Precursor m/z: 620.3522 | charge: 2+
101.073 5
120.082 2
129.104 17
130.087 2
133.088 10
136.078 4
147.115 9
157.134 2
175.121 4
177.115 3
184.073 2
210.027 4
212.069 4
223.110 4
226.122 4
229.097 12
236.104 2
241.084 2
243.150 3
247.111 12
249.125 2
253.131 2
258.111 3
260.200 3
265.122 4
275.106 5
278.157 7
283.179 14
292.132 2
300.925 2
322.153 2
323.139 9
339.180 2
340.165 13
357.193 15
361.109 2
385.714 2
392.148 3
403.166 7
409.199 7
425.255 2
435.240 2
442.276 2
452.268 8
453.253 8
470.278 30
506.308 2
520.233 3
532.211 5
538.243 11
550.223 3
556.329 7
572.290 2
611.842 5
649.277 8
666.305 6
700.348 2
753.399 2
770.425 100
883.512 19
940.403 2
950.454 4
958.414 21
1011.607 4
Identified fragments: 101.07 -> imm(Q); 175.12 -> y1; 212.07 -> b2-NH3; 226.12 -> internal PQ; 229.10 -> b2; 243.15 -> internal NK; 258.11 -> internal QE; 339.18 -> b3-H2O; 340.17 -> b3-NH3; 357.19 -> b3; 385.71 -> y6^2+; 452.27 -> b4-H2O; 453.25 -> b4-NH3; 470.28 -> b4; 506.31 -> y8^2+; 611.84 -> prec-NH3^2+; 753.40 -> y6-NH3; 770.43 -> y6; 883.51 -> y7; 1011.61 -> y8
Putative IDs:
1. NNKIPQLQER: 0.90
Mods: none
Mass error: +13.5 ppm
Explained intensity: 52%
Backbone bonds with an ion: 4 of 9
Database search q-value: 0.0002
Protein match: Toxic anion resistance protein (RAK27_13155, A0AAW9JS43)
Position in protein: 185-194
Organism: Carnobacterium maltaromaticum

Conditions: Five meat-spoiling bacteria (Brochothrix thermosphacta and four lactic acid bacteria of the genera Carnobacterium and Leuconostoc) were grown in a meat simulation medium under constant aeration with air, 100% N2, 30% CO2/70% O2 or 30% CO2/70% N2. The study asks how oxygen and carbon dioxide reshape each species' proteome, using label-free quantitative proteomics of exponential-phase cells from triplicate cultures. Experimental condition: material: bacterial cells; medium: meat simulation medium; time: exponential growth phase. Proteins were proteolysed with trypsin. Acquisition details: instrument Q Exactive HF-X, fragmentation HCD.